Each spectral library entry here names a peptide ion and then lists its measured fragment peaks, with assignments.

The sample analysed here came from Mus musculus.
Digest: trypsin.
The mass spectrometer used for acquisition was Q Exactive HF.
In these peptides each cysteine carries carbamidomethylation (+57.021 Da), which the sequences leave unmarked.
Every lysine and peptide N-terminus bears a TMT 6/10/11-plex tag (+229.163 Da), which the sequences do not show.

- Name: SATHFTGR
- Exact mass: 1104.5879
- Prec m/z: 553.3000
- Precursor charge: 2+
110.072 → 56.8 <immonium H>
112.088 → 11.0 <immonium R-NH3>
115.087 → 8.0
120.081 → 28.1 <immonium F>
158.093 → 13.8 <y1-NH3>
173.150 → 14.1
175.119 → 31.0 <y1>
176.160 → 15.2
186.154 → 8.0
188.160 → 8.4
215.115 → 7.6 <y2-NH3>
230.171 → 100.0 <tag ion>
232.141 → 7.3 <y2>
239.114 → 7.6
285.135 → 17.2
289.208 → 6.7 <a1>
299.680 → 15.8
313.677 → 24.4 <b4^2+>
317.203 → 11.3 <b1>
339.235 → 19.4
360.245 → 6.7 <a2>
367.230 → 40.4
388.240 → 13.9 <b2>
424.251 → 61.5
445.263 → 6.4
461.293 → 9.1 <a3>
471.277 → 9.2 <b3-H2O>
480.258 → 9.0 <y4>
489.288 → 53.5 <b3>
525.300 → 99.6
598.353 → 17.3 <a4>
600.290 → 6.6 <y5-NH3>
617.317 → 9.2 <y5>
626.348 → 32.2 <b4>
876.431 → 9.7
930.449 → 7.3
947.470 → 16.4
948.470 → 30.6
950.482 → 18.1
951.479 → 20.5
$$$$
Probability: 0.90

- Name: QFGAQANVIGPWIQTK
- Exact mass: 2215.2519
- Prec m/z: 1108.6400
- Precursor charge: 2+
110.072 → 6.3
120.081 → 6.1 <immonium F>
173.150 → 8.6
176.160 → 7.4
186.153 → 5.9
188.160 → 7.0
230.171 → 100.0 <tag ion>
256.145 → 5.2 <int(PW-CO)>
284.140 → 7.3 <int(PW)>
315.260 → 5.4
329.240 → 9.0
330.234 → 17.7 <a1>
341.162 → 10.2 <int(GPW)>
343.255 → 10.5
358.229 → 36.1 <b1>
376.276 → 34.9 <y1>
426.252 → 5.7
463.308 → 5.6
477.329 → 19.0 <y2>
505.297 → 13.9 <b2>
562.320 → 18.6 <b3>
576.391 → 5.9
588.357 → 5.9 <y3-NH3>
605.385 → 21.5 <y3>
633.358 → 22.4 <b4>
650.383 → 7.1
718.468 → 11.4 <y4>
733.422 → 6.2 <a5>
761.416 → 26.7 <b5>
832.453 → 15.2 <b6>
918.501 → 5.3 <a7>
929.472 → 4.9 <b7-NH3>
946.496 → 43.0 <b7>
1001.600 → 12.2 <y6>
1017.571 → 8.3 <a8>
1045.565 → 23.6 <b8>
1058.621 → 21.9 <y7>
1158.648 → 11.0 <b9>
1171.702 → 7.0 <y8>
1215.670 → 5.5 <b10>
$$$$
Probability: 0.99

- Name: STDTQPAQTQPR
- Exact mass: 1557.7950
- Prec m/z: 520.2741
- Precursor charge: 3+
101.072 → 30.7 <immonium Q>
110.072 → 44.9
112.087 → 10.1 <immonium R-NH3>
115.087 → 6.7
141.102 → 15.5 <int(PA-CO)>
156.077 → 8.7
158.093 → 16.3 <y1-NH3>
169.098 → 10.6 <int(PA)>
175.119 → 39.8 <y1>
230.114 → 6.3 <int(TQ)>
230.170 → 38.8 <tag ion>
235.119 → 11.5
255.145 → 25.7 <y2-NH3>
272.172 → 20.3 <y2>
297.156 → 11.6 <int(QPA)>
299.062 → 13.0
308.661 → 7.8
317.202 → 11.6 <b1>
390.255 → 6.2 <a2>
400.238 → 8.1
402.218 → 6.5
418.250 → 18.8 <b2>
461.294 → 6.4
487.758 → 13.3
501.278 → 17.5 <y4>
533.278 → 100.0 <b3>
590.297 → 7.0
606.333 → 6.8 <a4>
612.310 → 7.8 <y5-NH3>
616.315 → 16.6 <b4-H2O>
629.338 → 29.7 <y5>
634.326 → 22.9 <b4>
651.355 → 15.1
655.368 → 12.5
700.375 → 27.5 <y6>
734.389 → 9.2 <a5>
762.384 → 16.8 <b5>
797.428 → 48.3 <y7>
881.371 → 6.7
883.388 → 7.8
$$$$
Probability: 0.99

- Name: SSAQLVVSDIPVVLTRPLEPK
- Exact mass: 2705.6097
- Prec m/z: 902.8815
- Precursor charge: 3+
110.072 → 7.4
169.134 → 11.4 <int(PV-CO)>
176.160 → 6.9
188.160 → 8.2
197.129 → 19.4 <int(PV)>
230.171 → 100.0 <tag ion>
287.136 → 6.8 <int(SAQ)>
289.208 → 9.4 <a1>
296.197 → 17.1 <int(PVV)>
317.203 → 20.9 <b1>
358.711 → 10.5
376.240 → 9.9 <a2>
376.277 → 20.6 <y1>
404.235 → 26.2 <b2>
408.245 → 12.9
447.278 → 14.1 <a3>
457.780 → 7.4
473.329 → 90.3 <y2>
475.272 → 31.9 <b3>
492.297 → 9.9
575.336 → 17.4 <a4>
584.362 → 7.3 <y3-H2O>
602.373 → 7.9 <y3>
603.331 → 94.2 <b4>
688.420 → 14.6 <a5>
716.416 → 81.0 <b5>
739.471 → 27.9 <y11^2+>
796.013 → 28.0 <y12^2+>
812.510 → 30.2 <y5>
815.485 → 54.1 <b6>
897.542 → 10.2
914.554 → 18.5 <b7>
947.078 → 7.0
1005.612 → 8.1
1116.612 → 42.1 <b9>
1229.698 → 10.9 <b10>
1281.814 → 7.0 <y9>
1433.893 → 7.4
1477.934 → 37.5 <y11>
1591.019 → 6.7 <y12>
$$$$
Probability: 0.99